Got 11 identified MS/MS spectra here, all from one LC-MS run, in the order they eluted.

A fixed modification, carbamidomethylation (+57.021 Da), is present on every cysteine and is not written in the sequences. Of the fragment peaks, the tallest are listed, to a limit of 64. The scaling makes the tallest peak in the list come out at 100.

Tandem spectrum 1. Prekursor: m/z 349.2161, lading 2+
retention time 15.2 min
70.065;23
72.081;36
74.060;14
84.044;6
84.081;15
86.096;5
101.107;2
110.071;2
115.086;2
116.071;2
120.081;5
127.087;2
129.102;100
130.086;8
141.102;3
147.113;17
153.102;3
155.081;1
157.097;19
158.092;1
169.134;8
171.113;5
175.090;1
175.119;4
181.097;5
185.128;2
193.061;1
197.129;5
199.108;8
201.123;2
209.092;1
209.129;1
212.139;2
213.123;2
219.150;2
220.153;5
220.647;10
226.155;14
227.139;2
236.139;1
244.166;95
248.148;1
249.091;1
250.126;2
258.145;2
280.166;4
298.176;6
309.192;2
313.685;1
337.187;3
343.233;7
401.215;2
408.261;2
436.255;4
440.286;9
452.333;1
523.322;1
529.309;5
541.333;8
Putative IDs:
- GVTPVPK, probable, 95%
Mods: none | Calculated mass: 696.4170 Da | Taxon: Toxoplasma gondii | Order not shown by the fragments: G1-V2
Peak labels: 129.102 [a2], 244.166 [y2], 72.081 [imm V], 70.065 [imm P], 157.097 [b2], 147.113 [y1], 84.081 [imm K-NH3], 74.060 [imm T], 226.155 [y2-H2O], 220.647 [y4^2+], 440.286 [y4], 541.333 [y5], 199.108 [int TP], 169.134 [int PV-CO], 130.086 [y1-NH3], 343.233 [y3], 298.176 [int VTP], 197.129 [int PV], 171.113 [int TP-CO], 181.097 [int TP-H2O], 436.255 [b5-H2O], 280.166 [int VTP-H2O], 337.187 [b4-H2O], 101.107 [imm K], 258.145 [b3], 227.139 [y2-NH3], 201.123 [int VT], 523.322 [y5-H2O]

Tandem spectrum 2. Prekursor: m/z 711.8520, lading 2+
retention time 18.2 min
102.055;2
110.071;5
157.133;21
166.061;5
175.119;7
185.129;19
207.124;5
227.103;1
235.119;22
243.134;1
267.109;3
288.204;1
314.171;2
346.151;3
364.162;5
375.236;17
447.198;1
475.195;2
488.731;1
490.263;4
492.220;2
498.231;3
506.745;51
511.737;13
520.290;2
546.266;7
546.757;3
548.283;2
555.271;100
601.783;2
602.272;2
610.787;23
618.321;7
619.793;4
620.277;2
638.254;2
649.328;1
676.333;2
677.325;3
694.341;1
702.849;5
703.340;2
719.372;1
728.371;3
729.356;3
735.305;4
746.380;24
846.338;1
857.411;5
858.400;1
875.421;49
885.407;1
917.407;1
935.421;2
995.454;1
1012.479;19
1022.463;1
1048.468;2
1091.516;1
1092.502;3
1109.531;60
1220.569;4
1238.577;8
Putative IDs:
- ALEPHEQQDSLR, confident, 99%
Mods: none | Calculated mass: 1421.6899 Da | Taxon: Toxoplasma gondii | Order not shown by the fragments: none
Peak labels: 555.271 [y9^2+], 1109.531 [y9], 506.745 [y8^2+], 875.421 [y7], 746.380 [y6], 610.787 [y10-H2O^2+], 235.119 [int PH], 157.133 [a2], 185.129 [b2], 1012.479 [y8], 375.236 [y3], 1238.577 [y10], 618.321 [y5], 546.266 [y9-H2O^2+], 175.119 [y1], 207.124 [int PH-CO], 702.849 [precursor-H2O^2+], 110.071 [imm H], 364.162 [int EPH], 857.411 [y7-H2O], 490.263 [y4], 735.305 [int PHEQQD], 619.793 [y10^2+], 1220.569 [y10-H2O], 498.231 [y8-NH3^2+], 267.109 [int HE], 346.151 [int EPH-H2O], 1092.502 [y9-NH3], 546.757 [y9-NH3^2+], 677.325 [b6], 729.356 [y6-NH3], 728.371 [y6-H2O], 1048.468 [b9], 548.283 [b5], 676.333 [y11^2+], 314.171 [b3], 102.055 [imm E], 492.220 [int PHEQ], 520.290 [a5], 703.340 [precursor-NH3^2+], 620.277 [int PHEQQ], 858.400 [y7-NH3], 243.134 [int LE], 227.103 [int EP], 288.204 [y2], 995.454 [y8-NH3], 1091.516 [y9-H2O], 649.328 [a6]

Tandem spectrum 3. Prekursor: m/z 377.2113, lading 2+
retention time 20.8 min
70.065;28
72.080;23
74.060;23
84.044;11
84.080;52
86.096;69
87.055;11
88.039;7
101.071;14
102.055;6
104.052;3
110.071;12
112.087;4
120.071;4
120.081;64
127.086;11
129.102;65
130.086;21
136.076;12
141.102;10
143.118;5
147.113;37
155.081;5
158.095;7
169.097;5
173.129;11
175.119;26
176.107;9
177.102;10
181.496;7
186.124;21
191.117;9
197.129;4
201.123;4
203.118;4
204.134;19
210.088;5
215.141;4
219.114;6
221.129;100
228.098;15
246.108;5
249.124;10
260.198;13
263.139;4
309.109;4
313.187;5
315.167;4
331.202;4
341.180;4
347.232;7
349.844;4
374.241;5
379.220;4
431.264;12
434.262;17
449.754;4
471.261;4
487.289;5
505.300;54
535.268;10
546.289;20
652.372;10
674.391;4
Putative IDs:
- TFASSLK, confident, 99%
Mods: none | Calculated mass: 752.4069 Da | Taxon: Toxoplasma gondii | Order not shown by the fragments: none
Peak labels: 221.129 [a2], 86.096 [imm L/I], 129.102 [y1-H2O], 120.081 [imm F], 505.300 [y5], 84.080 [imm K-NH3], 147.113 [y1], 74.060 [a1], 130.086 [y1-NH3], 434.262 [y4], 228.098 [int ASS-H2O], 260.198 [y2], 173.129 [int SL-CO], 652.372 [y6], 249.124 [b2], 191.117 [int FA-CO], 347.232 [y3], 219.114 [int FA], 246.108 [int ASS], 487.289 [y5-H2O], 201.123 [int SL]

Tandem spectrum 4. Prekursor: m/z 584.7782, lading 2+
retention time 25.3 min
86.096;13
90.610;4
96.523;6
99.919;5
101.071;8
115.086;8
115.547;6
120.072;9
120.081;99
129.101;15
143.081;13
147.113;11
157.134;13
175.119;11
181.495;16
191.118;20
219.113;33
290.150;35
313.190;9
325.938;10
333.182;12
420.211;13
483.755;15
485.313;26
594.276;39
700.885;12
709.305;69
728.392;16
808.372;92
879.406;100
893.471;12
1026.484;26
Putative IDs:
- AAFAVDSSSADK, confident, 99%
Mods: none | Calculated mass: 1167.5408 Da | Taxon: Toxoplasma gondii | Order not shown by the fragments: A10-D11
Peak labels: 879.406 [y9], 120.081 [imm F], 808.372 [y8], 709.305 [y7], 594.276 [y6], 290.150 [b3], 219.113 [int AF], 1026.484 [y10], 191.118 [int AF-CO], 129.101 [y1-H2O], 420.211 [y4], 143.081 [b2], 333.182 [y3], 147.113 [y1], 115.086 [a2]

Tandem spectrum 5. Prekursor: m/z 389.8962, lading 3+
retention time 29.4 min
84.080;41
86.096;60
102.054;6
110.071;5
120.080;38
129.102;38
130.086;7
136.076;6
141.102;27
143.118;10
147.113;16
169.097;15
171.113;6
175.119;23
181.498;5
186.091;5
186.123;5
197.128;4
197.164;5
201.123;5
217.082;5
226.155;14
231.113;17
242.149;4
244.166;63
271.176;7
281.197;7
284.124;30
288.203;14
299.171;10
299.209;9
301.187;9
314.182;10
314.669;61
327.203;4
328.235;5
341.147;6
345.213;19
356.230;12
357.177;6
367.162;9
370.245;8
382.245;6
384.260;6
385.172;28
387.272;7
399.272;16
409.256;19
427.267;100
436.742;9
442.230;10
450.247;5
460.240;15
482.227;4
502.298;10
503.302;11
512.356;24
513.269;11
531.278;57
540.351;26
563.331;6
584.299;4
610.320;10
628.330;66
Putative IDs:
- KGLAGIPADTPK, confident, 99%
Mods: none | Calculated mass: 1166.6659 Da | Taxon: Toxoplasma gondii | Order not shown by the fragments: K1-G2
Peak labels: 427.267 [b5], 628.330 [y6], 244.166 [y2], 314.669 [y6^2+], 86.096 [imm L/I], 531.278 [y5], 84.080 [imm K-NH3], 129.102 [y1-H2O], 284.124 [int PAD], 385.172 [int PADT], 141.102 [b3-H2O^2+], 540.351 [b6], 512.356 [a6], 345.213 [y3], 409.256 [b5-H2O], 147.113 [y1], 399.272 [a5], 169.097 [b2-NH3], 460.240 [y4], 226.155 [y2-H2O], 513.269 [y5-H2O], 442.230 [y4-H2O], 299.171 [int GLAG], 143.118 [int GL-CO], 610.320 [y6-H2O], 299.209 [b3], 370.245 [b4], 130.086 [y1-NH3], 281.197 [b3-H2O], 171.113 [int GL], 186.123 [b2], 217.082 [int DT], 482.227 [int PADTP], 242.149 [int GLA], 327.203 [y3-H2O]

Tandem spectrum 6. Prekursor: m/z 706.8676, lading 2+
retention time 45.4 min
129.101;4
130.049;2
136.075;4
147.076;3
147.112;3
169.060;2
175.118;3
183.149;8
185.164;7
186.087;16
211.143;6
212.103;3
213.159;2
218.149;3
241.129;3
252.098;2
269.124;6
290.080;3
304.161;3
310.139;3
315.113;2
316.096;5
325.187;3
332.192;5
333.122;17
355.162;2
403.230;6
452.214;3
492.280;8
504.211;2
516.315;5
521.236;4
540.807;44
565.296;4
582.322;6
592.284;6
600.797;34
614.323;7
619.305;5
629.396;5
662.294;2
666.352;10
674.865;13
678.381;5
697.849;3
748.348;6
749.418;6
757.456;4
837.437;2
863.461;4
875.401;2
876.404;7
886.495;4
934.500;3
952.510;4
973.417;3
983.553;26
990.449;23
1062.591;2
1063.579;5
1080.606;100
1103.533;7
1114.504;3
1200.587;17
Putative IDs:
- ANM[+15.9949]PPEQLLANAK, confident, 99%
Mods: oxidation on M3 | Calculated mass: 1411.7130 Da | Taxon: Toxoplasma gondii | Order not shown by the fragments: A1-N2
Peak labels: 1080.606 [y10], 540.807 [y10^2+], 983.553 [y9], 333.122 [b3], 186.087 [b2], 674.865 [precursor-CH4SO^2+], 492.280 [y9^2+], 614.323 [y11^2+], 582.322 [y11-CH4SO^2+], 403.230 [y4], 269.124 [b3-CH4SO], 678.381 [int PPEQLL], 1063.579 [y10-NH3], 316.096 [b3-NH3], 516.315 [y5], 332.192 [y3], 629.396 [y6], 129.101 [y1-H2O], 757.456 [y7], 886.495 [y8], 565.296 [int PPEQL], 147.112 [y1], 452.214 [int PPEQ], 218.149 [y2], 1062.591 [y10-H2O], 355.162 [int PEQ], 169.060 [b2-NH3], 315.113 [b3-H2O]

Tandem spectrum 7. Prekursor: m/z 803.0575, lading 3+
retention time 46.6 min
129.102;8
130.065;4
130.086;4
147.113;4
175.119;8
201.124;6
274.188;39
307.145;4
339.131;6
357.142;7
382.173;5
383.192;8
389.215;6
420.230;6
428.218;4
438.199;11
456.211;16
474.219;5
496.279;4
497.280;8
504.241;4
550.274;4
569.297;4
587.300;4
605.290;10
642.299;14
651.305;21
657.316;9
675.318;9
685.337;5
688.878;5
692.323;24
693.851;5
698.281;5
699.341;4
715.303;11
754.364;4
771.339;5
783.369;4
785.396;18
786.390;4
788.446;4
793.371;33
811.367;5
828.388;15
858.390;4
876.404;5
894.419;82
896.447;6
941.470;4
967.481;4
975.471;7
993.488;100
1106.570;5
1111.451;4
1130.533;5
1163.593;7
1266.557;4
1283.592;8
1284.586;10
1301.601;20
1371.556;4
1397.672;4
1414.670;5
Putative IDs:
- EGSTVIKGENDNGIVTTSTDDVR, confident, 99%
Mods: none | Calculated mass: 2406.1510 Da | Taxon: Toxoplasma gondii | Order not shown by the fragments: E1-V5, K7-D11
Peak labels: 993.488 [y9], 894.419 [y8], 274.188 [y2], 793.371 [y7], 692.323 [y6], 651.305 [b13^2+], 1301.601 [b13], 456.211 [b5-H2O], 642.299 [b13-H2O^2+], 605.290 [y5], 1284.586 [b13-H2O M+1], 1283.592 [b13-H2O], 175.119 [y1], 357.142 [b4-H2O], 975.471 [y9-H2O], 1163.593 [y11], 389.215 [y3], 201.124 [int TV], 1130.533 [b11], 1106.570 [y10], 474.219 [b5], 876.404 [y8-H2O], 967.481 [y18^2+], 504.241 [y4], 569.297 [b6-H2O], 587.300 [b6]

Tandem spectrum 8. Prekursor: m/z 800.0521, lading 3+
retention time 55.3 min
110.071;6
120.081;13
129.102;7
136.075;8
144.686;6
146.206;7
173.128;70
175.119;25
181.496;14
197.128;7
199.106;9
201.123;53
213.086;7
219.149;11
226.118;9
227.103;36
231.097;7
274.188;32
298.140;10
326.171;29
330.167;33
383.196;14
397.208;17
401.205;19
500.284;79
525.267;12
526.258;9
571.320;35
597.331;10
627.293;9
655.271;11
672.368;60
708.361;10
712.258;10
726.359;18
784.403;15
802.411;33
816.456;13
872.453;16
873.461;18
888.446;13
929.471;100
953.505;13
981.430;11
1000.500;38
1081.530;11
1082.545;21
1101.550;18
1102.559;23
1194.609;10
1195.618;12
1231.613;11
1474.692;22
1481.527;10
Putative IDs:
- TVEAPEVAQGGEETAGAETAPEVR, confident, 99%
Mods: none | Calculated mass: 2397.1296 Da | Taxon: Toxoplasma gondii | Order not shown by the fragments: T1-V2, P5-E6, A8-E13, A17-E18, P21-E22
Peak labels: 929.471 [y9], 500.284 [y4], 173.128 [a2], 672.368 [y6], 201.123 [b2], 1000.500 [y10], 227.103 [int PE], 571.320 [y5], 330.167 [b3], 274.188 [y2], 326.171 [int PEV], 175.119 [y1], 1102.559 [y11 M+1], 401.205 [b4], 1101.550 [y11], 726.359 [b7], 397.208 [int VEAP], 872.453 [y8], 383.196 [b4-H2O], 525.267 [int PEVAQ], 298.140 [int EAP], 708.361 [b7-H2O], 627.293 [b6], 199.106 [int PE-CO], 213.086 [int ET-H2O], 231.097 [int ET]

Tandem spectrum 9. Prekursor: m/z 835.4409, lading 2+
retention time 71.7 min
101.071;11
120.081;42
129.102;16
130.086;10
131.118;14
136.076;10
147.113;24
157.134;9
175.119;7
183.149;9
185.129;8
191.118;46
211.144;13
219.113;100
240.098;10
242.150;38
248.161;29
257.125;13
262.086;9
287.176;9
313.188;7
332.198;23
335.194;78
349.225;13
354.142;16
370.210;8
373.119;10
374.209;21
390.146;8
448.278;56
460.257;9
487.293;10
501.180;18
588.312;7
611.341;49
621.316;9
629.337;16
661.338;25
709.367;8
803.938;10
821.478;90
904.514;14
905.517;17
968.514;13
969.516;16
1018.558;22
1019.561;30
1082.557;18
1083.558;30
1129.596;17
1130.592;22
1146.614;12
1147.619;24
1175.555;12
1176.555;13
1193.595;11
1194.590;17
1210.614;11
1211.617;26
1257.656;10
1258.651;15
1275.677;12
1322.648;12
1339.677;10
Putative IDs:
- FALQQNM[+15.9949]PLYLSTK, probable, 90%
Mods: oxidation on M7 | Calculated mass: 1668.8545 Da | Taxon: Toxoplasma gondii | Order not shown by the fragments: F1-A2, P8-L9
Peak labels: 219.113 [b2], 821.478 [y7], 335.194 [y3], 448.278 [y4], 611.341 [y5], 191.118 [a2], 120.081 [imm F], 242.150 [int LQ], 248.161 [y2], 147.113 [y1], 332.198 [b3], 1018.558 [y9-CH4SO], 374.209 [int PLY], 1082.557 [y9], 129.102 [y1-H2O], 904.514 [y8-CH4SO], 257.125 [int QQ], 211.144 [int PL], 968.514 [y8], 1146.614 [y10-CH4SO], 1193.595 [y10-NH3], 101.071 [imm Q], 1210.614 [y10], 487.293 [int PLYL], 136.076 [imm Y], 130.086 [y1-NH3], 460.257 [b4], 183.149 [int PL-CO], 157.134 [int AL-CO], 262.086 [int NM[+15.9949]], 370.210 [int LQQ], 390.146 [int QNM[+15.9949]], 185.129 [int AL], 313.188 [int ALQ], 588.312 [b5]

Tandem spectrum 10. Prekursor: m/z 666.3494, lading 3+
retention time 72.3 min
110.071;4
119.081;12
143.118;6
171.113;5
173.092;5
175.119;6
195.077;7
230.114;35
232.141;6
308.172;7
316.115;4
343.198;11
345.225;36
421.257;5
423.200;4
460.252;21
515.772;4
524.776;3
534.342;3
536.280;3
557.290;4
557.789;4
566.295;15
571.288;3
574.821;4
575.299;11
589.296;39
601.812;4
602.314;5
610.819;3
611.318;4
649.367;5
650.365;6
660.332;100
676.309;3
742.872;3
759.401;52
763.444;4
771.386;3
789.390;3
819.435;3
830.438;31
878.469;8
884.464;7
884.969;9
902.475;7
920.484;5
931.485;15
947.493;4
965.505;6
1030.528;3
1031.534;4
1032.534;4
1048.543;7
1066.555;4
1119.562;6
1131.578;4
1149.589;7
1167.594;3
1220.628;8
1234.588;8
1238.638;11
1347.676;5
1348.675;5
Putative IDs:
- TQLLGHLDSTTAVAEDIGR, confident, 99%
Mods: none | Calculated mass: 1996.0225 Da | Taxon: Toxoplasma gondii | Order not shown by the fragments: T1-Q2
Peak labels: 660.332 [y6], 759.401 [y7], 589.296 [y5], 345.225 [y3], 230.114 [b2], 830.438 [y8], 460.252 [y4], 931.485 [y9], 343.198 [b3], 575.299 [b11-H2O^2+], 1238.638 [b12], 884.969 [y17^2+ M+1], 1220.628 [b12-H2O], 878.469 [b8], 1234.588 [y12], 1149.589 [b11-H2O], 1048.543 [b10-H2O], 308.172 [int LGH], 884.464 [y17^2+], 232.141 [y2], 650.365 [b6], 175.119 [y1], 1119.562 [y11], 143.118 [int LG-CO], 965.505 [b9], 1348.675 [y13 M+1], 1347.676 [y13], 171.113 [int LG], 173.092 [int TA], 421.257 [int LLGH], 763.444 [b7], 1032.534 [y10], 423.200 [int GHLD], 1066.555 [b10], 110.071 [imm H], 316.115 [int AED], 611.318 [b12-H2O^2+ M+1], 947.493 [b9-H2O], 571.288 [y5-H2O], 524.776 [b10-H2O^2+], 610.819 [b12-H2O^2+], 1167.594 [b11], 771.386 [y15^2+], 742.872 [y14^2+]

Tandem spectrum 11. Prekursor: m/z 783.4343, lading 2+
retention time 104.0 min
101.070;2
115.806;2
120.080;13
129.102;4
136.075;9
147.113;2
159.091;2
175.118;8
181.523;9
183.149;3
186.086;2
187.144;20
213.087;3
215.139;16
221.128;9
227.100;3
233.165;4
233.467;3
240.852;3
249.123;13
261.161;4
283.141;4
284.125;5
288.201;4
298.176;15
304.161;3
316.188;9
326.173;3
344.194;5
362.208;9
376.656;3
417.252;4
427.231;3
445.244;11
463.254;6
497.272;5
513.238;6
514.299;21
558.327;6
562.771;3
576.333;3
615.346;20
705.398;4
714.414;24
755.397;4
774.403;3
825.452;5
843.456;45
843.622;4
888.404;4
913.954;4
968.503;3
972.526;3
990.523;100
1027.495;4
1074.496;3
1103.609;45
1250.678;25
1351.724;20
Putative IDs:
- TLTFLFEVTPIER, confident, 99%
Mods: none | Calculated mass: 1564.8501 Da | Taxon: Toxoplasma gondii | Order not shown by the fragments: T1-L2, P10-I11
Peak labels: 990.523 [y8], 1103.609 [y9], 843.456 [y7], 1250.678 [y10], 714.414 [y6], 514.299 [y4], 1351.724 [y11], 187.144 [a2], 615.346 [y5], 215.139 [b2], 298.176 [b3-H2O], 120.080 [imm F], 249.123 [int TF], 445.244 [b4-H2O], 362.208 [int LTF], 316.188 [b3], 221.128 [int TF-CO], 175.118 [y1], 558.327 [b5-H2O], 463.254 [b4], 344.194 [int LTF-H2O], 825.452 [y7-H2O], 497.272 [y4-NH3], 233.165 [int FL-CO], 261.161 [int FL], 705.398 [b6-H2O], 576.333 [b5], 304.161 [y2]

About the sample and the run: Biological source: Toxoplasma gondii ME49. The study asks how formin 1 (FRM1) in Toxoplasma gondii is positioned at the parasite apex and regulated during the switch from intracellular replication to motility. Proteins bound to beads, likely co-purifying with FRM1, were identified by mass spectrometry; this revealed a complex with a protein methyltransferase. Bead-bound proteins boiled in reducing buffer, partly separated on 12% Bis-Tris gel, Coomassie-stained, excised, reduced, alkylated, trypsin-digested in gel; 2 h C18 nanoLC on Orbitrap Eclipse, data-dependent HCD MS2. Conditions of this sample: strain: ME49; extract: in-gel tryptic digest. Protein cleavage by trypsin. Acquired on Orbitrap Eclipse.